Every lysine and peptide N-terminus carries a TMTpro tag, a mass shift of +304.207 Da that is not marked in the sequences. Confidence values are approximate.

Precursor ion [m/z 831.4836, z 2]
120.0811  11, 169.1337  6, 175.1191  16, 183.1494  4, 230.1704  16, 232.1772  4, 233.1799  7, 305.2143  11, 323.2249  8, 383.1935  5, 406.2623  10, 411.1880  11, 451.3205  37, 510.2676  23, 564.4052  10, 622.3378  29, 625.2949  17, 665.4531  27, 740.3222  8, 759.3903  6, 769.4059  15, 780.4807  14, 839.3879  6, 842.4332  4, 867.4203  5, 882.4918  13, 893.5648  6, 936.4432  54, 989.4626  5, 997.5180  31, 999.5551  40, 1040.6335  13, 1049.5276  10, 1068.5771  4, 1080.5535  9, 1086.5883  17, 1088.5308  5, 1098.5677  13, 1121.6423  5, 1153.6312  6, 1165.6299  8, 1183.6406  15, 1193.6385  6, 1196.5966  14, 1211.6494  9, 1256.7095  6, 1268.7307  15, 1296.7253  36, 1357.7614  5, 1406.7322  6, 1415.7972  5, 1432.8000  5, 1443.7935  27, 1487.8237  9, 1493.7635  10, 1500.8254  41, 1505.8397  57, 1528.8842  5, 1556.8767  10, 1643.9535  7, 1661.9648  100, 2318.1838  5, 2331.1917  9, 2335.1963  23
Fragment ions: 451.3205 is y(1), 564.4052 is y(2), 665.4531 is y(3), 780.4807 is y(4), 893.5648 is y(5), 1040.6335 is y(6), 1256.7095 is y(8), 406.2623 is b(1), 622.3378 is b(3), 769.4059 is b(4), 882.4918 is b(5), 997.5180 is b(6), 1098.5677 is b(7), 1211.6494 is b(8), 1080.5535 is b(7)-18, 1193.6385 is b(8)-18, 1661.9648 is parent, 120.0811 is F immonium, 305.2143 is intact tag
Plausible peptides:
  TTDFLDTIK (prob. 0.99)
Chemical formula: C63[13C]14H126N12[15N]4O23
Share of listed intensity explained: 38%
Cleavages seen: 7 of 8
Source protein: Isocitrate dehydrogenase [NADP], mitochondrial (IDH2, P48735)
Residues: 434-442
Taxon: Homo sapiens
Measured neutral mass: 1660.953 Da
Termini: one end was not made by the enzyme
Order not shown by the fragments: T2-D3

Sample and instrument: Sample origin: Homo sapiens. Cleavage enzyme: trypsin. The measurements were made on Q Exactive HF-X. Where isotope peaks gave a fragment's charge, it was converted to its singly charged m/z.